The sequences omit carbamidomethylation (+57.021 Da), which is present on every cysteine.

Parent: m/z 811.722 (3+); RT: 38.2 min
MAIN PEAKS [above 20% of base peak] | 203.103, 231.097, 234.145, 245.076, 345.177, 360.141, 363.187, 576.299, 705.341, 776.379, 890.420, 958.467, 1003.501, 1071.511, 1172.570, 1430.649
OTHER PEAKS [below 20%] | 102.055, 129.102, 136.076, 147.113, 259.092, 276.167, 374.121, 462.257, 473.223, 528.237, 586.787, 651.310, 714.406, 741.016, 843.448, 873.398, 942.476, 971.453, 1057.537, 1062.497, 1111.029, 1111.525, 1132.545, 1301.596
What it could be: {"TEELKLEDVDEEINAENVESK": "99%"}
Modifications: none
Chemical formula: C101H165N25O44
Calculated monoisotopic mass: 2432.1442 Da
Backbone bonds with an ion: 18 of 20
Measured neutral mass: 2432.144 Da
Fragment ions: 147.113 y1 +K, 234.145 y2 +S, 363.187 y3 +E, 462.257 y4 +V, 576.299 y5 +N, 705.341 y6 +E, 776.379 y7 +A, 890.420 y8 +N, 1003.501 y9 +I, 1132.545 y10 +E, 231.097 b2 +TE, 360.141 b3 +E, 473.223 b4 +L, 714.406 b6 +KL, 843.448 b7 +E, 958.467 b8 +D, 1057.537 b9 +V, 1172.570 b10 +D, 586.787 b10(2+), 1301.596 b11 +E, 651.310 b11(2+), 1430.649 b12 +E, 129.102 y1-H2O, 345.177 y3-H2O, 873.398 y8-NH3, 203.103 a2, 245.076 ED internal, 259.092 EE internal, 374.121 DEE internal, 102.055 immonium E

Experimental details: Conditions of this sample: run type: standard. Fragmented by HCD. Sample: chemically synthesised peptides.